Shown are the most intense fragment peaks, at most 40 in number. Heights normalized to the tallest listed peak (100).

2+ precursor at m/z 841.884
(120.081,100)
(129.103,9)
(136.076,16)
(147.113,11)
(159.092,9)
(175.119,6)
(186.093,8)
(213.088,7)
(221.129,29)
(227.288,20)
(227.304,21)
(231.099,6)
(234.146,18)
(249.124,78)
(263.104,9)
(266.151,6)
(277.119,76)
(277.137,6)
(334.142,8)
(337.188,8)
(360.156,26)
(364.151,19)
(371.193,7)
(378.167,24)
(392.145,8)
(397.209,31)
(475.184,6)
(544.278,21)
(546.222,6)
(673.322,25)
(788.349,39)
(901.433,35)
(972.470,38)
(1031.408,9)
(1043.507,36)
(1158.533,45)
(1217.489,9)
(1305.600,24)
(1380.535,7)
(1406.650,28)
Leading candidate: FETFDAALDEFYSK
ID confidence: 0.99
Alternatives: n/a
Calculated mass: 1681.7512 Da
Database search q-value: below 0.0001
Measured neutral mass: 1681.753 Da
Order taken from the database: F1-E2
Labelled peaks:
(120.081,100) <imm(F)>
(129.103,9) <y1-H2O+>
(136.076,16) <imm(Y)>
(147.113,11) <y1+>
(159.092,9) <none>
(175.119,6) <none>
(186.093,8) <none>
(213.088,7) <internal-ET-H2O>
(221.129,29) <none>
(227.288,20) <none>
(227.304,21) <none>
(231.099,6) <internal-ET>
(234.146,18) <y2+>
(249.124,78) <a2+>
(263.104,9) <internal-FD>
(266.151,6) <none>
(277.119,76) <b2+>
(277.137,6) <none>
(334.142,8) <internal-FDA>
(337.188,8) <none>
(360.156,26) <b3-H2O+>
(364.151,19) <internal-TFD>
(371.193,7) <internal-DAAL>
(378.167,24) <b3+>
(392.145,8) <internal-DEF>
(397.209,31) <y3+>
(475.184,6) <none>
(544.278,21) <y4+>
(546.222,6) <none>
(673.322,25) <y5+>
(788.349,39) <y6+>
(901.433,35) <y7+>
(972.470,38) <y8+>
(1031.408,9) <none>
(1043.507,36) <y9+>
(1158.533,45) <y10+>
(1217.489,9) <none>
(1305.600,24) <y11+>
(1380.535,7) <none>
(1406.650,28) <y12+>

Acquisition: Source species: Arabidopsis thaliana. Sample conditions: strain: Col-0; material: seedlings, 7-day-old; extract: streptavidin pull-down of biotinylated proteins, on-bead trypsin digest. Protease used: trypsin. The peptide ions were fragmented by HCD; the mass spectrometer was Orbitrap Exploris 480.